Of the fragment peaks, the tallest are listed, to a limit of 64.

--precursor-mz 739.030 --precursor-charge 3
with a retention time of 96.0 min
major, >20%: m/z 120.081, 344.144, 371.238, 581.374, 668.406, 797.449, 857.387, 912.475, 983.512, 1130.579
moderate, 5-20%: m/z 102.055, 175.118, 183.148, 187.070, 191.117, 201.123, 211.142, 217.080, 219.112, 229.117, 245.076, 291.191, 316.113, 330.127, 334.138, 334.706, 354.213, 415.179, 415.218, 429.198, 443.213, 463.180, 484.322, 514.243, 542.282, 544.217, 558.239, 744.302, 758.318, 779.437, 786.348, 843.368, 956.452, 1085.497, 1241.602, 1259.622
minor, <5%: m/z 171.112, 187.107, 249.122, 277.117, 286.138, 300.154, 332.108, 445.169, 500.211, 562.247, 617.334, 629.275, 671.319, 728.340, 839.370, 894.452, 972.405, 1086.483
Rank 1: IDDVVEDAVEFADESPLPVR
Confidence: confident, 99%
Share of listed intensity explained: 91%
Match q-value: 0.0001
Taxon: Marchantia polymorpha
Residues whose order the peaks leave open: I1-D2, P18-V19
Assignments: imm. E = 102.06, imm. F = 120.08, AV internal = 171.11, y1 = 175.12, PL-CO internal = 183.15, DA internal = 187.07, FA-CO internal = 191.12, a2 = 201.12, PL internal = 211.14, ES internal = 217.08, FA internal = 219.11, b2 = 229.12, ED internal = 245.08, EF-CO internal = 249.12, EF internal = 277.12, DAV internal = 286.14, y5++ = 291.19, AVE internal = 300.15, EDA internal = 316.11, DDV internal = 330.13, DES internal = 332.11, FAD internal = 334.14, y6++ = 334.71, b3 = 344.14, y3-NH3 = 354.21, y3 = 371.24, VEDA internal = 415.18, a4 = 415.22, DDVV internal = 429.20, b4 = 443.21, EFAD internal = 463.18, y4 = 484.32, b5 = 542.28, y5 = 581.37, y6 = 668.41, b6 = 671.32, y7-H2O = 779.44, b7 = 786.35, y7 = 797.45, b8-H2O = 839.37, b8 = 857.39, y8 = 912.48, b9 = 956.45, y9 = 983.51, b10 = 1085.50, y10 = 1130.58, y11-H2O = 1241.60, y11 = 1259.62

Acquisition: Organism(s): Marchantia polymorpha. Conditions of this sample: run type: fraction series; material: thallus with rhizoids; pooled conditions: Tak-1, Tak-2, Mpfer-1, Mpmri-1; extract: strong cation exchange fractionation; fraction: SCX fraction 5. Cleavage enzyme: trypsin. Acquisition: HCD on Q Exactive Plus.